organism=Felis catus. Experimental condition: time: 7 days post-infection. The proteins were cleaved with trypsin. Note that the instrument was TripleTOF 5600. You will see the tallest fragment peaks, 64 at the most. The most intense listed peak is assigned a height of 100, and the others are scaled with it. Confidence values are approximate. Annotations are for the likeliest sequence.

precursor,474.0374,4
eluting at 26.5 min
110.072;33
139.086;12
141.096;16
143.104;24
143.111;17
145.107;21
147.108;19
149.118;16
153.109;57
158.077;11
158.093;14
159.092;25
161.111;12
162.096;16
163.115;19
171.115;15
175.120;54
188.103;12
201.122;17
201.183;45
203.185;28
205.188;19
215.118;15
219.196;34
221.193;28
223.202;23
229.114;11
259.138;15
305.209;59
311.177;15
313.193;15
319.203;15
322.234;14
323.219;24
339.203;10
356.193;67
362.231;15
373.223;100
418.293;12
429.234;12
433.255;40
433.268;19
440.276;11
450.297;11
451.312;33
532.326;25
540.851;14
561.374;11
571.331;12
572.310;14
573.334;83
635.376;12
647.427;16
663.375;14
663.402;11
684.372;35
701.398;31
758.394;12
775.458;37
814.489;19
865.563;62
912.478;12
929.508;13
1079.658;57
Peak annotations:
- y1, 175.120
- y3, 373.223
- y5, 573.334
- y6, 701.398
- y7, 814.489
- y8, 929.508
- b1, 433.268
- b2, 865.563
- b4, 1079.658
- y1-17, 158.093
- y2-17, 259.138
- y3-17, 356.193
- y6-17, 684.372
- y8-17, 912.478
Putative peptide: (itraq8)-QK(itraq8)VDLQSLPTR, probability 99%
Monoisotopic mass: 1892.1305 Da; Matched intensity: 36%; Bonds covered: 8 of 10; Species: Felis catus; Order not shown by the fragments: S7-L8, P9-T10